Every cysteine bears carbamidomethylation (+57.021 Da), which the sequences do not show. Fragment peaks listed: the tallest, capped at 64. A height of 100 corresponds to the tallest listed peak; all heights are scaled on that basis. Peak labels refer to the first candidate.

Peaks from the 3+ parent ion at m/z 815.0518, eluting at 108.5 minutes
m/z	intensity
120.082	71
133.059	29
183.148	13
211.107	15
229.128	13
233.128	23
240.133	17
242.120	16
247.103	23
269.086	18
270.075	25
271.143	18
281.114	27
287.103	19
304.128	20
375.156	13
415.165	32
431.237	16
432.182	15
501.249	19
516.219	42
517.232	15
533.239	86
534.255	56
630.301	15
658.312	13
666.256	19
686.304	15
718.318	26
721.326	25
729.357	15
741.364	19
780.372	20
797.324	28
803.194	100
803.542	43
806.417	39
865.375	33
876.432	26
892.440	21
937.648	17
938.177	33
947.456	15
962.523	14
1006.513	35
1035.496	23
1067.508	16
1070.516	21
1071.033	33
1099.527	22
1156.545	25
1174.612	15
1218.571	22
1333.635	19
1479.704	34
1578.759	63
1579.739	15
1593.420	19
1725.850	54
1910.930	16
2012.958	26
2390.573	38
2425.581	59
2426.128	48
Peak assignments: 133.059: y1, 247.103: y2, 304.128: y3, 375.156: y4, 432.182: y5, 533.239: y6, 718.318: y8, 865.375: y9, 1006.513: b9, 1218.571: b11, 1479.704: b13, 1578.759: b14, 1725.850: b15, 1910.930: b17, 1070.516: b20++, 287.103: y3-NH3, 415.165: y5-NH3, 686.304: b7-NH3, 658.312: b12-NH3++, 947.456: b17-NH3++, 120.082: imm. F
Top candidate: SGPYGQIFRPDNFVFGQTGAGNN - 0.99
Mass error: -0.7 ppm
Observed mass: 2442.134 Da
Peptide ends: one end was not made by the enzyme
Order taken from the database: S1-R9, P10-D11, N12-F13, G16-Q17

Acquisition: The sample: organism: Physcomitrella patens. For digestion, trypsin was used. Instrument of acquisition: TripleTOF 5600.